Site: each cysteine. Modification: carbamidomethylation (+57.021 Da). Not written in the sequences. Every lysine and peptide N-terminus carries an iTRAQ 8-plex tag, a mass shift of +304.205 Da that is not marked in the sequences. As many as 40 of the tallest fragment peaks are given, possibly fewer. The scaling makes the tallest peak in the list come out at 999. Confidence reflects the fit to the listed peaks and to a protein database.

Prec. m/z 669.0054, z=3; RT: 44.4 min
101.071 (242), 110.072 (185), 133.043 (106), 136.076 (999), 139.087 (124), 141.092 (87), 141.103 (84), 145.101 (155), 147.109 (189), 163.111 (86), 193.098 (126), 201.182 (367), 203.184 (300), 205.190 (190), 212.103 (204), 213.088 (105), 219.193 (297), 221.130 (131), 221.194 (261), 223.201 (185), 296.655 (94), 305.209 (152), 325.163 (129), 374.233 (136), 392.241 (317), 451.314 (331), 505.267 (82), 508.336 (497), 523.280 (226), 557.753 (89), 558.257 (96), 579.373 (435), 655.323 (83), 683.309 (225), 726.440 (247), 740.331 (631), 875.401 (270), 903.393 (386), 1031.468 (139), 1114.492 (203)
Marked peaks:
101.071,Q immonium
133.043,C(cam) immonium
136.076,Y immonium
305.209,intact tag
392.241,b1
451.314,y1
505.267,b2-H2O
508.336,y2
523.280,b2
579.373,y3
683.309,b3
726.440,y4
740.331,b4
875.401,a5
903.393,b5
1114.492,b7-H2O
ID: SMCGYQTFFAGK
P(correct): 0.99
Also possible: none close
Formula: C76[13C]14H137N21[15N]2O24S2; Share of listed intensity explained: 58%; Bond coverage: 9 of 11; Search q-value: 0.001; Source protein: N-acetylglucosamine-6-sulfatase (GNS, P50426); Taxon: Capra hircus; Precursor neutral mass: 2003.994 Da

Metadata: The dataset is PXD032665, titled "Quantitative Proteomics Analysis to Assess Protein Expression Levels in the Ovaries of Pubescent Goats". Taxonomy: Capra hircus. Sample conditions: strain: Anhui white goat; material: ovary; itraq mix: prepubertal and pubertal ovaries. Protein digestion was performed with trypsin. The peptides were measured on Q Exactive HF.